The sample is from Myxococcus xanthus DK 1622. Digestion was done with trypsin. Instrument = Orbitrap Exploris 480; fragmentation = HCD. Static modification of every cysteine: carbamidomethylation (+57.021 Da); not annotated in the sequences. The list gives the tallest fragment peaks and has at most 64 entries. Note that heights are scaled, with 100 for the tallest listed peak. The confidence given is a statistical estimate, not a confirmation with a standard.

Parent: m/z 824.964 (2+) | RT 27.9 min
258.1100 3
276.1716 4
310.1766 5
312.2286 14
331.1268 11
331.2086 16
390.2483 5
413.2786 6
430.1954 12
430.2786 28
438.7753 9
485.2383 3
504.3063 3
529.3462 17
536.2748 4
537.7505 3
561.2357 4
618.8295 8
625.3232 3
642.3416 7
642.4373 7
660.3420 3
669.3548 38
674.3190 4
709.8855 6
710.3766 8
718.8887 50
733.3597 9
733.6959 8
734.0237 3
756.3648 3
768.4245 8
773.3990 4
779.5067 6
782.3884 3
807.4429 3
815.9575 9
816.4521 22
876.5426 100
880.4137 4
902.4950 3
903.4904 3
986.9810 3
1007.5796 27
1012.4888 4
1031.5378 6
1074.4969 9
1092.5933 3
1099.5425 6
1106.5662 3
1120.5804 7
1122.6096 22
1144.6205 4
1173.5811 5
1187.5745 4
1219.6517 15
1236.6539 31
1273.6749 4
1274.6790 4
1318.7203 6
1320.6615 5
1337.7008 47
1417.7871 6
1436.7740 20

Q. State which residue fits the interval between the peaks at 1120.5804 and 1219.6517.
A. The interval measures 99.0713 and matches valine (V), residue mass 99.0684.

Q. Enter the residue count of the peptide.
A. 15 residues.

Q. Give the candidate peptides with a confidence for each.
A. LVVTNDMPHLVVVGR
Match probability: 0.99

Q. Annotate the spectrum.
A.
312.2286: b3
331.1268: TND internal
331.2086: y3
390.2483: y7++
413.2786: b4
430.1954: VTND internal
430.2786: y4
438.7753: y8++
529.3462: y5
618.8295: y11++
625.3232: b6-NH3
642.3416: b6
669.3548: y12++
709.8855: y13-H2O++
710.3766: y13-NH3++
718.8887: y13++
756.3648: b7-NH3
768.4245: y14++
815.9575: prec-H2O++
816.4521: prec-NH3++
876.5426: y8
1007.5796: y9
1092.5933: a10
1120.5804: b10
1122.6096: y10
1219.6517: b11
1236.6539: y11
1318.7203: b12
1337.7008: y12
1417.7871: b13
1436.7740: y13

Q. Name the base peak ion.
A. You are looking at y8 at m/z 876.5426, which corresponds to the last 8 residues (PHLVVVGR), charge 1+.

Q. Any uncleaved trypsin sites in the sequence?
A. No missed sites.